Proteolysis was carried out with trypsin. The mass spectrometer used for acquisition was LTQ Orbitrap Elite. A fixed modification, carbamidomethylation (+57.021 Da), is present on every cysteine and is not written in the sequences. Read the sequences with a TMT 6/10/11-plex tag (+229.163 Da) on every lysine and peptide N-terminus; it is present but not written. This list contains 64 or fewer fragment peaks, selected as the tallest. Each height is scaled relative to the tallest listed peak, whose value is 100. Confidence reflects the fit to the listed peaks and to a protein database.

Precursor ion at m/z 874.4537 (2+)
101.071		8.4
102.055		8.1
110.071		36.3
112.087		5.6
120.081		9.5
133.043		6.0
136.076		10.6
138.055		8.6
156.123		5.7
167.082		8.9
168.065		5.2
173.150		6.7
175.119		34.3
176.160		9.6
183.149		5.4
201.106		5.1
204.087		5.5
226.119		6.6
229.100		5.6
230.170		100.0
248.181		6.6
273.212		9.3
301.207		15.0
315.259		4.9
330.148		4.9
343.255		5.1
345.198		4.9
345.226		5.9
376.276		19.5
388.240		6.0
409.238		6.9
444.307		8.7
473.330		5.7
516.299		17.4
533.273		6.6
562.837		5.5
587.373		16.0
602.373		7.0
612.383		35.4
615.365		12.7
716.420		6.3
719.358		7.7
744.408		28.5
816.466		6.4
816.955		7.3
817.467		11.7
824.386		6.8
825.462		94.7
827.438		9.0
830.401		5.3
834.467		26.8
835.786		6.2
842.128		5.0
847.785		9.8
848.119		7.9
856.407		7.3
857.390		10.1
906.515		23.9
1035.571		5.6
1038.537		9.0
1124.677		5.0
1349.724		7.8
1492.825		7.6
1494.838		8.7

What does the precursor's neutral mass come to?
1746.893 Da, from (m/z − 1.00728) × 2.

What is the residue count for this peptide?
Peptide length = 14 residues.

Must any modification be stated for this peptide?
Yes. To be listed: phosphorylation on S8.

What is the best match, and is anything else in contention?
ASQVEPQS(+79.97)PGLGLR - very strong

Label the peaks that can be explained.
101.071 immonium Q
102.055 immonium E
112.087 immonium R-NH3
175.119 y1
230.170 tag ion
273.212 a1
301.207 b1
345.226 y3
388.240 b2
516.299 b3
587.373 a4
612.383 y6
615.365 b4
744.408 b5
825.462 prec-H3PO4 2+
906.515 y9-H3PO4
1038.537 b8-H3PO4
1349.724 y13-H3PO4

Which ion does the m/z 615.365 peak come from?
The ion b4 accounts for m/z 615.365: the first 4 residues (ASQV), charge 1+.

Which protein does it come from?
Histone-lysine N-methyltransferase 2D (Kmt2d, A0A0G2JVD6), residues 2293 to 2306.